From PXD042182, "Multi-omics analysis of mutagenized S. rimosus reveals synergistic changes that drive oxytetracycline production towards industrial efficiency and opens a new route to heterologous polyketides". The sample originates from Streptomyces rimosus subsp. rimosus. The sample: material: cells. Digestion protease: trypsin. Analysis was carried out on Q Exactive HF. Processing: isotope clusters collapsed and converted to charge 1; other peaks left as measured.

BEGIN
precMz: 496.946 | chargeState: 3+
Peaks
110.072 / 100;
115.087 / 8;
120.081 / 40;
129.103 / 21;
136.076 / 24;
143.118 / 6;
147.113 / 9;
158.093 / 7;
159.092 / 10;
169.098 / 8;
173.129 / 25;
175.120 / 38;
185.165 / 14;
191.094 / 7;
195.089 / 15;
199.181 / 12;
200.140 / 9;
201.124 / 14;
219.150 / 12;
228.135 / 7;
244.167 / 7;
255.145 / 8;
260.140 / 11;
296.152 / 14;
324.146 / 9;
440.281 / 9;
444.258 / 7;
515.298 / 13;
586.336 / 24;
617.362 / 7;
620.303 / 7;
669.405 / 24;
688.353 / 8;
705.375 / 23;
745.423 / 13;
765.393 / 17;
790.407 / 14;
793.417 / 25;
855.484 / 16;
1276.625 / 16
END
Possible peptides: {"KDYVNLGIAAATPR": "strong"}
Modifications: none; Theoretical neutral mass: 1487.8096 Da; Share of listed intensity explained: 22%; Bond coverage: 6 of 13; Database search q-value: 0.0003; Protein: Dihydrolipoamide acetyltransferase component of pyruvate dehydrogenase complex (pdhC, A0ABY3Z3B4); Position in protein: 336-349; Organism: Streptomyces rimosus; Precursor neutral mass: 1487.816 Da; Order taken from the database: K1-N5, L6-G7, A11-P13
Peak assignments: 136.076 [immonium Y], 158.093 [y1-NH3], 175.120 [y1], 255.145 [y2-NH3], 444.258 [y4], 515.298 [y5], 586.336 [y6], 620.303 [b5], 790.407 [b7]